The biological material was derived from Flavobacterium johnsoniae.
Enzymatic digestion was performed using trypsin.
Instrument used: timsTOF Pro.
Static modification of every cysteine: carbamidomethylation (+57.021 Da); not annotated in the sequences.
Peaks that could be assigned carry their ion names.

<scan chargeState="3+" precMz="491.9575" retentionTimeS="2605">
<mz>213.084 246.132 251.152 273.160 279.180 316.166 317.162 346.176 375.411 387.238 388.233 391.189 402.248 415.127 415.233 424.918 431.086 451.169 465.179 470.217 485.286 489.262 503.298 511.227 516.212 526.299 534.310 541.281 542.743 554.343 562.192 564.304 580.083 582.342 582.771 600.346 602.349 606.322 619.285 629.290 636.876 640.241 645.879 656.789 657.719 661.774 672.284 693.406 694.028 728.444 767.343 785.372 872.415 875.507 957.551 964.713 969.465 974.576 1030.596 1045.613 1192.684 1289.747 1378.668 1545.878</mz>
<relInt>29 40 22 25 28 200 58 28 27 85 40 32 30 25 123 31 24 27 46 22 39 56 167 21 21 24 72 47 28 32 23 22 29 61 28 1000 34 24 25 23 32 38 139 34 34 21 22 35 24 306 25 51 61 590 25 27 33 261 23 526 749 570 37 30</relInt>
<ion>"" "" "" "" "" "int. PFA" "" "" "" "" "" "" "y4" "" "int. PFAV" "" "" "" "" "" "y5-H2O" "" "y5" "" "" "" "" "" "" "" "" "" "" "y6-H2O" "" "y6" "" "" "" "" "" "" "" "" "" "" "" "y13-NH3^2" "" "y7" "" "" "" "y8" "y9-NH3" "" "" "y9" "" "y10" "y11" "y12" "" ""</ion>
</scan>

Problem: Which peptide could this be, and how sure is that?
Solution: AIPFAVFKPTGLGR (prob. 99%)